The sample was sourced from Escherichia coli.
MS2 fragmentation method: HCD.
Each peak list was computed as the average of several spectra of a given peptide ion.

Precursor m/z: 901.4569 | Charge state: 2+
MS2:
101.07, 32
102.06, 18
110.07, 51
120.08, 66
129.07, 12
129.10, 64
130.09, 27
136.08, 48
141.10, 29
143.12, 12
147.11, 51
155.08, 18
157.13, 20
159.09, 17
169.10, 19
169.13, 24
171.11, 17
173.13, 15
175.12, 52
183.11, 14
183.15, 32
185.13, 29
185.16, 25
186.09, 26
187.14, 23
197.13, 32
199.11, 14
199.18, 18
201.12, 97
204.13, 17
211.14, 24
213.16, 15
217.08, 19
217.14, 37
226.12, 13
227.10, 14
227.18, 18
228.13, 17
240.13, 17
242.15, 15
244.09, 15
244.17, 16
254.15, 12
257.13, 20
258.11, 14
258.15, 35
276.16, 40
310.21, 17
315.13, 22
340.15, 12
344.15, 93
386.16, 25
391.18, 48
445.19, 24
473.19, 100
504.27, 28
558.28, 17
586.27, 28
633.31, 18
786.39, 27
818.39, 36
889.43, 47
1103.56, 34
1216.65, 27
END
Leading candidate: DLDEIITIAGQELN[+0.9840]EK 0.99
Molecular formula: C77H128N18O31; Theoretical neutral mass: 1800.8993 Da; Matched intensity: 51%; Bonds covered: 11 of 15; From protein: Pantothenate synthetase (panC, P31663); Protein positions: 221-236; Taxon: Escherichia coli; Order taken from the database: D1-D3, T7-I8, G10-Q11
Annotated peaks:
101.07 immonium Q
102.06 immonium E
129.10 y1-H2O
130.09 y1-NH3
147.11 y1
201.12 a2
242.15 internal IAG
257.13 internal AGQ
258.15 y2-H2O
276.16 y2
315.13 internal GQE
344.15 b3
386.16 internal AGQE
391.18 y3
445.19 a4
473.19 b4
504.27 y4
558.28 a5
586.27 b5
633.31 y5
818.39 y7
889.43 y8
1103.56 y10
1216.65 y11